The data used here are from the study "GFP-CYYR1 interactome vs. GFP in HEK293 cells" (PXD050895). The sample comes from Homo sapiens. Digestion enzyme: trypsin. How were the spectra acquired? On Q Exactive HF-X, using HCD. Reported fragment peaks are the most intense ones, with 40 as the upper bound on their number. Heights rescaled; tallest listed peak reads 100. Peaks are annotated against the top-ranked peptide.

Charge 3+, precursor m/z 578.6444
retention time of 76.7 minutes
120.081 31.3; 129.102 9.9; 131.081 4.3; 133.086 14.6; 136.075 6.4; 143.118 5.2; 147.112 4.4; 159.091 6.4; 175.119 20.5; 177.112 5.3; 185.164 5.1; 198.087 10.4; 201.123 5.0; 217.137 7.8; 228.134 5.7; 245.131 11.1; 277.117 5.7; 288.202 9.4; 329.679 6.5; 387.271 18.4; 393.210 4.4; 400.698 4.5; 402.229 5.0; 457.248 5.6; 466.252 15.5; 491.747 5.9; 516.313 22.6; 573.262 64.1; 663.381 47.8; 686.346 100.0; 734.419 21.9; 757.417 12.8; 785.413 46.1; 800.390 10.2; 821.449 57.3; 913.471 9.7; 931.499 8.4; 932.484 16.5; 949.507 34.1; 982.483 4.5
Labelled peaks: y1 = 175.119, y2 = 288.202, y3 = 387.271, y4 = 516.313, y5 = 663.381, y6 = 734.419, y7 = 821.449, y8 = 949.507, b5 = 573.262, b6 = 686.346, b7 = 785.413, b7 2+ = 393.210, b8 = 913.471, y8-H2O = 931.499, y8-NH3 = 932.484, y8-H2O 2+ = 466.252, b9-H2O 2+ = 491.747, a7 = 757.417, VQ internal = 228.134, FE internal = 277.117, imm(F) = 120.081
Rank 1: SRDVDLVQSAFEVLR
Match probability: 99%
Monoisotopic mass: 1732.9108 Da
Matched intensity: 81%
Bond coverage: 10 of 14
From protein: Folliculin (FLCN, Q8NFG4)